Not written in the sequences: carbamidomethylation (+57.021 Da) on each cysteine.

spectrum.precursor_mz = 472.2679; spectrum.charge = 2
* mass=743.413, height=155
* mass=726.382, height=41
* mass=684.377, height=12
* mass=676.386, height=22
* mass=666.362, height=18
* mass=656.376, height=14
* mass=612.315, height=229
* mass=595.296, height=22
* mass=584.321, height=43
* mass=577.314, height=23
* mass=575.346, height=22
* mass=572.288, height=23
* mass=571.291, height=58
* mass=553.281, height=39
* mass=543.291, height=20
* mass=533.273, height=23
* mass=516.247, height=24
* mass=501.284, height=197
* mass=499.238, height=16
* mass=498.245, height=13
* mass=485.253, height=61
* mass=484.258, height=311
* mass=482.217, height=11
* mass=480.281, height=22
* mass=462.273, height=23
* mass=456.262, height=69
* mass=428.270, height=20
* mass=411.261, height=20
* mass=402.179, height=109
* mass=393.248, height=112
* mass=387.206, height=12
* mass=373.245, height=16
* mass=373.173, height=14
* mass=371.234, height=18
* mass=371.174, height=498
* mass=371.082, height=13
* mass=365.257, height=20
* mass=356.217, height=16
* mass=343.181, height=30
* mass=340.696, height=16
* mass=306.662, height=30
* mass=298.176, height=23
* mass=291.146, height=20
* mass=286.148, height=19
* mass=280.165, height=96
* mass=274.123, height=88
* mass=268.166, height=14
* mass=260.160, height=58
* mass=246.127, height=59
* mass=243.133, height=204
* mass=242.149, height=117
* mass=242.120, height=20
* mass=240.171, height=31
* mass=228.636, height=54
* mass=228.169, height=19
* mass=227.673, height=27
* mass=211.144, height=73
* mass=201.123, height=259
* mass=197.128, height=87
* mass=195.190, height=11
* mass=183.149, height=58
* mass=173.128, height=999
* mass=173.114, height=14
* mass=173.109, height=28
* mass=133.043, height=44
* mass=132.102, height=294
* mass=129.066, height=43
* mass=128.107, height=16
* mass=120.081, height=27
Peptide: SLPLCLQL [99%]
Modified residues: only the fixed ones
Elemental formula: C42H74N10O12S
Calculated monoisotopic mass: 942.5208 Da
Mass error: +0.4 ppm
Explained intensity: 78%
Bond coverage: 6 of 7
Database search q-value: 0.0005
From protein: Gamma-interferon-inducible lysosomal thiol reductase (IFI30, P13284)
Position in protein: 158-165
Organism: Homo sapiens
Measured neutral mass: 942.521 Da
Specificity: one end was not made by the enzyme
Order not fixed by the main ion series: S1-L2
Peak identities:
ion	m/z
a2	173.128
internal PLC	371.174
internal LPLC	484.258
y1	132.102
b2	201.123
internal PLCLQ	612.315
y2-17	243.133
y6	743.413
y2-18	242.149
b4-18	393.248
internal CLQ	402.179
b3-18	280.165
internal LC	274.123
internal LP	211.144
internal LC-28	246.127
y2	260.160
internal LP-28	183.149
b5	571.291
immonium C(cam)	133.043
y6-17	726.382
b5-18	553.281
y4-17	516.247
y4	533.273
b3	298.176
b4	411.261
b6-18	666.362
y3	373.245
y3-17	356.217
a6	656.376
b6	684.377
internal LCL	387.206

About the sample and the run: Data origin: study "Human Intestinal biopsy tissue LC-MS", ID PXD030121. The sample was sourced from Homo sapiens. Recorded for this sample: material: colon biopsy tissue; clinical group: severe ulcerative colitis; treatment: none (no infliximab history). Proteins were digested with trypsin. Mass spectrometer: Orbitrap Exploris 480. Fragmentation method: HCD.